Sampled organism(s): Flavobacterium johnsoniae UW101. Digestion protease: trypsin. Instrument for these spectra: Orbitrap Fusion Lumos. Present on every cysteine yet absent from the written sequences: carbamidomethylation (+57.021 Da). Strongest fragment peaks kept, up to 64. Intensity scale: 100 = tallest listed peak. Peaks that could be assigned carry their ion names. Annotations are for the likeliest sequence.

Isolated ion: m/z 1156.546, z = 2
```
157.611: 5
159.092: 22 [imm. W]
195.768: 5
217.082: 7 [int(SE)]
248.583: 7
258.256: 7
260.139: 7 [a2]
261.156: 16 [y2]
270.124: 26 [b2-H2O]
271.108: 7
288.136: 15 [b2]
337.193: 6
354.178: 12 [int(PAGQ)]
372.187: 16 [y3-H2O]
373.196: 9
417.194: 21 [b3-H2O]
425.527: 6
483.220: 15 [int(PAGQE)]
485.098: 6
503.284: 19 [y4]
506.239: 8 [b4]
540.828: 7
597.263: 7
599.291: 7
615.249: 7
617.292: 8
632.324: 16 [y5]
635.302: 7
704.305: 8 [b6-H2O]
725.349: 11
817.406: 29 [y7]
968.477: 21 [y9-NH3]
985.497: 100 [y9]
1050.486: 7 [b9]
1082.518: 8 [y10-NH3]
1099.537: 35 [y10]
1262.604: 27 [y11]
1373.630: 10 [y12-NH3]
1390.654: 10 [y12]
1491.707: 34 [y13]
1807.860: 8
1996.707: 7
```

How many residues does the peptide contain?
Its length is 20 residues.

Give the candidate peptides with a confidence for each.
WTFASEVTQYNPAGQEIENK (almost certain)

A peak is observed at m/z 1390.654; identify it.
It is y12 at m/z 1390.654: the last 12 residues (QYNPAGQEIENK), charge 1+.

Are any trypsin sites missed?
Missed cleavages: none.

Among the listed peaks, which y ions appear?
y2, y4, y5, y7, y9, y10, y11, y12 and y13.